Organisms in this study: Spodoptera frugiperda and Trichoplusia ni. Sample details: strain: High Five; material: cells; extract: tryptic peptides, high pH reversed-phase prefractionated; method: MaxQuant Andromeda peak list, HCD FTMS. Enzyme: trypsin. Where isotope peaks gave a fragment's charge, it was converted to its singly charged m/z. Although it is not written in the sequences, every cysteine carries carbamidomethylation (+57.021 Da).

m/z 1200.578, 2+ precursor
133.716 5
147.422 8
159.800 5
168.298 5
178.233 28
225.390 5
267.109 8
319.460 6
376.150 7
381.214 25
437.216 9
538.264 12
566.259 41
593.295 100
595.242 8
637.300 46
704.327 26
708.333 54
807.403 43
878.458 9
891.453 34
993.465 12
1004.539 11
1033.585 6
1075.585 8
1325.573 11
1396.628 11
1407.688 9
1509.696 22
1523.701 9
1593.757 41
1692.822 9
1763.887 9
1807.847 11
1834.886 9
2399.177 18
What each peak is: 593.30 -> y5 | 708.33 -> b7 | 637.30 -> b6 | 807.40 -> b8 | 566.26 -> b5 | 1593.76 -> y15 | 891.45 -> y8 | 704.33 -> y6-NH3 | 381.21 -> y3 | 1509.70 -> b15 | 538.26 -> a5 | 993.47 -> b10 | 1325.57 -> b13 | 1004.54 -> y9 | 1396.63 -> b14 | 1807.85 -> b18 | 1834.89 -> y18 | 1407.69 -> y13 | 1763.89 -> y17 | 437.22 -> b4 | 1692.82 -> y16 | 267.11 -> internal EH | 1075.59 -> y10 | 376.15 -> internal PDY
What it could be:
#1 LGEHEAAVADCTAALGLQPDYAK - 99%
Modifications: only the fixed ones | Chemical formula: C103H162N28O36S | Monoisotopic mass: 2399.1427 Da | Matched intensity: 84% | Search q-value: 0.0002 | From protein: Small glutamine-rich tetratricopeptide repeat-containing protein alpha-like (LOC113499301, A0A7E5W4H2) | Position in protein: 122-144 | Taxon: Trichoplusia ni | Residues the ladder does not order: L1-H4, A9-D10, C11-A13, G16-Q18, P19-D20, Y21-K23